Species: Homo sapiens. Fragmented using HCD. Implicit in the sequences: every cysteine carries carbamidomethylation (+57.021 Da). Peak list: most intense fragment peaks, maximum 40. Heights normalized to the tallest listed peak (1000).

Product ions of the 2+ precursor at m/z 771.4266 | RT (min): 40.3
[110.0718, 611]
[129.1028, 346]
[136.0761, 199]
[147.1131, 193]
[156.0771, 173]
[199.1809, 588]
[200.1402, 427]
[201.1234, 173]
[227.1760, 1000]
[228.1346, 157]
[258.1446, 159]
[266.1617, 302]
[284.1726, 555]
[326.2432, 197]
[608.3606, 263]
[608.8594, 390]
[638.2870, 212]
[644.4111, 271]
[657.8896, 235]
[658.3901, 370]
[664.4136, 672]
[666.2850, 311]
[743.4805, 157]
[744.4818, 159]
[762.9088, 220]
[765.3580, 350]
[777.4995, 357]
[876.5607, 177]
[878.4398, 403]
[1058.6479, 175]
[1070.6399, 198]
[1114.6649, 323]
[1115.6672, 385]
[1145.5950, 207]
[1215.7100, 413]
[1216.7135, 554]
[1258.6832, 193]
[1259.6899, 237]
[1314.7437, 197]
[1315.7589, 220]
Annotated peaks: 147.1131 [y1 +K] | 284.1726 [y2 +H] | 664.4136 [y6] | 777.4995 [y7 +L] | 876.5607 [y8 +V] | 1070.6399 [y10 +GH] | 228.1346 [b2 +NI] | 666.2850 [b6] | 765.3580 [b7 +V] | 878.4398 [b8 +L] | 1145.5950 [b11 +PGL] | 1258.6832 [b12 +I] | 129.1028 [y1-H2O] | 266.1617 [y2-H2O] | 200.1402 [a2] | 638.2870 [a6] | 762.9088 [prec-NH3^2] | 110.0718 [imm(H)] | 1259.6899 [b12 M+1]
Putative IDs:
1) NIEDGHVLPGLIHK (99%)
Elemental formula: C69H112N20O20; Intensity explained: 48%; Protein: GDP-L-fucose synthase (GFUS, Q13630); Taxon: Homo sapiens; Order not shown by the fragments: N1-I2, E3-D4, G5-H6, P9-L11